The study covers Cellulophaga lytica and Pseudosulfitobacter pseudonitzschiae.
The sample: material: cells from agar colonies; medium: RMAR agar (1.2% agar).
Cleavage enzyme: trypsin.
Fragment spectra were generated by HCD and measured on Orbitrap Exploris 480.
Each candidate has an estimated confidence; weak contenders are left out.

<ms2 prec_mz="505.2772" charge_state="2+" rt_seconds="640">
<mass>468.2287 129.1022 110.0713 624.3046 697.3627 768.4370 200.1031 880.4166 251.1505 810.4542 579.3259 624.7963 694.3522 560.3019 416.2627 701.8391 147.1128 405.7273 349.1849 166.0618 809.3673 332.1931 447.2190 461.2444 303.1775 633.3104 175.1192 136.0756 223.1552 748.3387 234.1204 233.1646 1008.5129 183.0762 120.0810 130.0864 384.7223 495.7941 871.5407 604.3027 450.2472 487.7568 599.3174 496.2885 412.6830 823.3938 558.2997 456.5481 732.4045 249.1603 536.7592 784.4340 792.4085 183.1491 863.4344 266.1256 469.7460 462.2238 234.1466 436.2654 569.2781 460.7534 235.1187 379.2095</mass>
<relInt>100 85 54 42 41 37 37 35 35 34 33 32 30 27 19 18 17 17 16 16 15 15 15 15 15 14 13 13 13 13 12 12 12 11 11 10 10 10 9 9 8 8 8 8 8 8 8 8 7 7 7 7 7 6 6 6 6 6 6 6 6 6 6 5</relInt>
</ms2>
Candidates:
#1 AQLHIDGGAK (prob. 0.99)
Elemental formula: C43H72N14O14 | Calculated mass: 1008.5352 Da | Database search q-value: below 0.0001 | Taxon: Cellulophaga lytica | Neutral mass: 1008.540 Da | Order taken from the database: A1-Q2, G7-A9
Marked peaks: 110.0713 -> Imm-H, 129.1022 -> y1-H2O, 130.0864 -> y1-NH3, 147.1128 -> y1, 183.0762 -> b2-NH3, 200.1031 -> b2, 332.1931 -> y4, 349.1849 -> y7++, 405.7273 -> y8++, 447.2190 -> y5, 450.2472 -> b4, 460.7534 -> y9-H2O++, 461.2444 -> y9-NH3++, 560.3019 -> y6, 697.3627 -> y7, 810.4542 -> y8, 863.4344 -> b9
Further peaks fit a co-eluting peptide: LHQEKGEDYIQR/3 at m/z 505.92, with 175.1192 -> y1, 251.1505 -> b2, 303.1775 -> y2, 379.2095 -> b3, 416.2627 -> y3, 579.3259 -> y4, 694.3522 -> y5, 823.3938 -> y6, 880.4166 -> y7, 1008.5129 -> y8